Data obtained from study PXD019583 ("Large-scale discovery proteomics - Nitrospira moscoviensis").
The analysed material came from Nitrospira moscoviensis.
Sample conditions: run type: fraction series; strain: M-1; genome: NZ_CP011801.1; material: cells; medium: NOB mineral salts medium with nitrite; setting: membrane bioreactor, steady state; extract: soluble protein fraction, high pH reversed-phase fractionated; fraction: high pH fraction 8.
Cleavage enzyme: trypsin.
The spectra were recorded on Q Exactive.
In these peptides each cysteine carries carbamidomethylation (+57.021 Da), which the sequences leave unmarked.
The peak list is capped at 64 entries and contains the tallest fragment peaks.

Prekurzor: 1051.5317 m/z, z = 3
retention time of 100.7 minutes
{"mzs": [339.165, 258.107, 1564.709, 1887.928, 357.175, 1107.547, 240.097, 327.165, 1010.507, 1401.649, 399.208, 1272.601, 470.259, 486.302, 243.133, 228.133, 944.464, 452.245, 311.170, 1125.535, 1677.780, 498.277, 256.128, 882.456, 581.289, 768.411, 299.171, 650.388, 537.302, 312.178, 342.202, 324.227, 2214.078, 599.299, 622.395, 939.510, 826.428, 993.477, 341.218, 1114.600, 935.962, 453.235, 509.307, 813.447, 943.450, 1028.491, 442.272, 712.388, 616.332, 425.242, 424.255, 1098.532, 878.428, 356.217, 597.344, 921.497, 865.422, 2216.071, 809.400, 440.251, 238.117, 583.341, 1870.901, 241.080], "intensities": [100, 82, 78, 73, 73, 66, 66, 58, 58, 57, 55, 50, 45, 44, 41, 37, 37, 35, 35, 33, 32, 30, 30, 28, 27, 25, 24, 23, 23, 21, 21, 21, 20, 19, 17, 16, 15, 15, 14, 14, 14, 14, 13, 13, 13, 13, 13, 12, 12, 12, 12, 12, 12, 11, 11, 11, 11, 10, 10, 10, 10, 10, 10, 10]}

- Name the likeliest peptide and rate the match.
  EQVLELNIPTGAPLLYEFDQNGNVVSHR
Conf.: 0.99
Alternative assignments: none in contention

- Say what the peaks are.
  internal QV at 228.13; internal PTG-H2O at 238.12; b2-H2O at 240.10; b2-NH3 at 241.08; internal LE at 243.13; internal PTG at 256.13; b2 at 258.11; y2 at 312.18; internal PLL at 324.23; internal PTGA at 327.17; b3-H2O at 339.17; internal QVL at 341.22; internal VLE at 342.20; internal LEL at 356.22; b3 at 357.18; y3 at 399.21; b4-H2O at 452.25; b4-NH3 at 453.24; b4 at 470.26; y4 at 498.28; internal PTGAPL at 537.30; b5-H2O at 581.29; y5 at 597.34; b5 at 599.30; internal PLLYE at 616.33; b6 at 712.39; y7 at 768.41; b7-NH3 at 809.40; b7 at 826.43; y8-NH3 at 865.42; y8 at 882.46; b8-H2O at 921.50; y16-NH3²⁺ at 935.96; b8 at 939.51; y16²⁺ at 944.46; y9-NH3 at 993.48; y9 at 1010.51; y20-H2O²⁺ at 1098.53; y20²⁺ at 1107.55; y10 at 1125.54; y11 at 1272.60; y12 at 1401.65; y13 at 1564.71; y14 at 1677.78; y16-NH3 at 1870.90; y16 at 1887.93; y20 at 2214.08

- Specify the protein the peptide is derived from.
  2,3-bisphosphoglycerate-dependent phosphoglycerate mutase (gpmA, A0A0K2G771), residues 172 to 199.

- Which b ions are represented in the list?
  b2, b3, b4, b5, b6, b7 and b8.